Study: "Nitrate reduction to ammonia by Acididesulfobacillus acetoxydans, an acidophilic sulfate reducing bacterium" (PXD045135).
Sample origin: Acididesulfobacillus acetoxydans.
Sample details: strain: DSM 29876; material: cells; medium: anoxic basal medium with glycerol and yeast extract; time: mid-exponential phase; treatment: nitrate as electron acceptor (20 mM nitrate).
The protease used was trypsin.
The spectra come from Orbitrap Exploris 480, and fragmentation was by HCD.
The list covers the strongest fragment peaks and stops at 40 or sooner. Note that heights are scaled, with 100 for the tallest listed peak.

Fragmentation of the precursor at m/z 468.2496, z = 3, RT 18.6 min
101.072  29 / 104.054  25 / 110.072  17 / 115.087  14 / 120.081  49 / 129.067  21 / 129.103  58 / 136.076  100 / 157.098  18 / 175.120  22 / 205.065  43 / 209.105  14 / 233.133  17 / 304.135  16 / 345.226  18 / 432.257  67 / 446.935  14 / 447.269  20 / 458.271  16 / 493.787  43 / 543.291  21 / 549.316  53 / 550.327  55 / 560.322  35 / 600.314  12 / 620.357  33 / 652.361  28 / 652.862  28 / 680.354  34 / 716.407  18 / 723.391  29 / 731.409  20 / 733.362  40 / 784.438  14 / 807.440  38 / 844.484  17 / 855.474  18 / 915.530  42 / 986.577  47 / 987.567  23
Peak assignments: imm(Y) 136.076 | y4+ 432.257 | b6+ 549.316 | y5+ 560.322 | b7+ 680.354 | y6+ 723.391 | imm(Q) 101.072 | a7+ 652.361 | imm(M) 104.054 | y1+ 175.120 | y5-NH3+ 543.291 | y3+ 345.226 | imm(H) 110.072 | b2+ 209.105
Top candidate: AHVLGAMYQSGLR, probability 99%
Elemental formula: C61H99N19O17S
Theoretical neutral mass: 1401.7187 Da
Share of listed intensity explained: 40%
Backbone bonds with an ion: 7 of 12
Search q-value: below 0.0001
Taxon: Acididesulfobacillus acetoxydans
Measured neutral mass: 1401.727 Da